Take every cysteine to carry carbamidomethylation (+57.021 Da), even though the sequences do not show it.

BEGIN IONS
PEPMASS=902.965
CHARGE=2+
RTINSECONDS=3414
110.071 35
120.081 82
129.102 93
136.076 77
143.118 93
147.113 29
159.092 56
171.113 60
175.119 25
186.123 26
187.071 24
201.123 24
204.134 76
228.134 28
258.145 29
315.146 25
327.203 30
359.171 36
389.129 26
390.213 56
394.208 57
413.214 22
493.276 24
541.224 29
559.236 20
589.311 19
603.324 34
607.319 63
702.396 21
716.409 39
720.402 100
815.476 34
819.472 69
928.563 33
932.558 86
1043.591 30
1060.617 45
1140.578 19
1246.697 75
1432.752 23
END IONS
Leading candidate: GLSDGEWQLVLNVW(+3.99)GK [0.90]
Mods: oxidation to kynurenine on W14; Elemental formula: C82H125N21O25; Matched intensity: 70%; Cleavages seen: 13 of 15; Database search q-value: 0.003; Source protein: Myoglobin (MB, P02144); Precursor neutral mass: 1803.915 Da; Order not shown by the fragments: G1-L2, G5-E6
Labelled peaks: 129.102 -> y1-H2O; 143.118 -> a2; 147.113 -> y1; 159.092 -> immonium W; 171.113 -> b2; 186.123 -> y2-H2O; 187.071 -> internal-GE; 201.123 -> internal-LS; 204.134 -> y2; 228.134 -> internal-LN; 258.145 -> b3; 315.146 -> internal-WQ; 327.203 -> internal-VLN; 389.129 -> internal-SDGE; 394.208 -> y3; 493.276 -> y4; 541.224 -> b6-H2O; 559.236 -> b6; 607.319 -> y5; 720.402 -> y6; 819.472 -> y7; 932.558 -> y8; 1043.591 -> y9-NH3; 1060.617 -> y9; 1246.697 -> y10; 1432.752 -> y12

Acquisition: Origin (species): Homo sapiens. Conditions of this sample: material: right atrium biopsy; clinical group: mitral valve regurgitation; fraction: 5. Protease used: trypsin. Instrument: Q Exactive, HCD.